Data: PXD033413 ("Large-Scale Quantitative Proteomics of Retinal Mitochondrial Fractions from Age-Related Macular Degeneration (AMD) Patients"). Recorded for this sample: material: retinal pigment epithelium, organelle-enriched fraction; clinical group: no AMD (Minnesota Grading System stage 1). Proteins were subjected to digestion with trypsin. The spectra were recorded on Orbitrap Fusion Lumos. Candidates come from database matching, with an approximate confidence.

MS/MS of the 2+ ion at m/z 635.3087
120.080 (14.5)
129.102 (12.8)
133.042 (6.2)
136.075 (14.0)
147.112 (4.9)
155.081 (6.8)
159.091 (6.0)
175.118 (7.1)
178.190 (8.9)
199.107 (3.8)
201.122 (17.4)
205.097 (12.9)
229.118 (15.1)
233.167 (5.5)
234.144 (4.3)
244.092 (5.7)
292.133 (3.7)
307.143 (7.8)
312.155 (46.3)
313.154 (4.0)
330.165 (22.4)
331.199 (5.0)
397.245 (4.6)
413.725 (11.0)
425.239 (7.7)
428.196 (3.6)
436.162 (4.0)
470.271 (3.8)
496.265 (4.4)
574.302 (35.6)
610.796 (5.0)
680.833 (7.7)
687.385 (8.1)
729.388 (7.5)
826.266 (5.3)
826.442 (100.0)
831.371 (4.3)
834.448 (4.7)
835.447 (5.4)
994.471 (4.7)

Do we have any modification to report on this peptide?
Yes. Modification entry: carbamidomethylation on C4 and carbamidomethylation on C10.

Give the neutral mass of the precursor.
By the relation M = (m/z − 1.00728) × 2, M is 1268.603 Da.

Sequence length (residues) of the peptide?
Peptide length = 11 residues.

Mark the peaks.
147.112: y1, 307.143: y2, 574.302: y5, 687.385: y6, 834.448: y7, 994.471: y8, 205.097: b2, 436.162: b4, 129.102: y1-H2O, 428.196: int. PGLC[+57.0215], 120.080: imm(F), 133.042: imm(C(cam))

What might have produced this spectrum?
1. FGAC[+57.0215]FIPGLC[+57.0215]K: 0.99

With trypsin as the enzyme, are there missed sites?
Zero missed sites.